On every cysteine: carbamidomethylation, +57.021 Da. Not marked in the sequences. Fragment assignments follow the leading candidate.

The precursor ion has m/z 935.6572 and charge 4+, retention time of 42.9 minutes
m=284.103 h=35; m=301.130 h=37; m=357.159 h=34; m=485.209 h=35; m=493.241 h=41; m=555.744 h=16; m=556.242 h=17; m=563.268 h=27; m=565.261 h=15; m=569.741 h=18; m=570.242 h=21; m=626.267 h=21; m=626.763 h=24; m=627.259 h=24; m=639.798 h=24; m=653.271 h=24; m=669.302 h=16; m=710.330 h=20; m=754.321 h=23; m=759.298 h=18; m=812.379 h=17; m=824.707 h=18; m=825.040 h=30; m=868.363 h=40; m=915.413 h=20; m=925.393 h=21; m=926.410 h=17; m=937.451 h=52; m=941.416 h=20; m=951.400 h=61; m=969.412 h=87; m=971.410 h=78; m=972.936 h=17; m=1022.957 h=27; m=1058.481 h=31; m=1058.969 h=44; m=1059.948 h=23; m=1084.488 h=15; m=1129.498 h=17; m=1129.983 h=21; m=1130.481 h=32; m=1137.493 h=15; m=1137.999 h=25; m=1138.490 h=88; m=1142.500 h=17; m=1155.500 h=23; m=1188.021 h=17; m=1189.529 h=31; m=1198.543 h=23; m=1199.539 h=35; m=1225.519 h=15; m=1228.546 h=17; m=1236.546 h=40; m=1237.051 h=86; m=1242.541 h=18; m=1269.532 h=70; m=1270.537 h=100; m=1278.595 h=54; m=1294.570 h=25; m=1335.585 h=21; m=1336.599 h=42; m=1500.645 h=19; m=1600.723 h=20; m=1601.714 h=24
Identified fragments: y4 (563.27) | y5 +F (710.33) | y7 +CT (971.41) | y8 +I (1084.49) | y9 +N (1198.54) | y10 +H (1335.59) | y29+++ (1199.54) | b4 (493.24) | b5 +C (653.27) | b6 +T (754.32) | b7 +N (868.36) | b8 +T (969.41) | b8++ (485.21) | b9 +W (1155.50) | b10 +N (1269.53) | b8-H2O (951.40) | b9-H2O (1137.49) | b9-NH3++ (569.74) | b10-H2O++ (626.27) | b10-NH3++ (626.76) | a8 (941.42) | internal-PVC (357.16) | b9-NH3++ 13C (570.24) | b10-NH3++ 13C (627.26) | b10 13C (1270.54)
Ranked matches:
- [+27.9949]-DVLHCTNTWNPVCATDDITYHNICTFCQQK: 0.85
Modified residues: formylation on the N-terminus
Elemental formula: C158H235N45O53S4
Explained intensity: 45%
Bond coverage: 14 of 29
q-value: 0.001
Protein: Kazal-like domain-containing protein (LOC106781590, A0A3Q2I1A3)
Protein positions: 124-153
Taxon: Equus caballus
Residues whose order the peaks leave open: V2-H4, P11-Y20, C24-T25, C27-K30

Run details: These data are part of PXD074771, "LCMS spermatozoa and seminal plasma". In terms of species, the sample is from Equus caballus. Sample details: material: seminal plasma. enzyme=trypsin. Fragmentation by HCD; spectra measured on Q Exactive HF.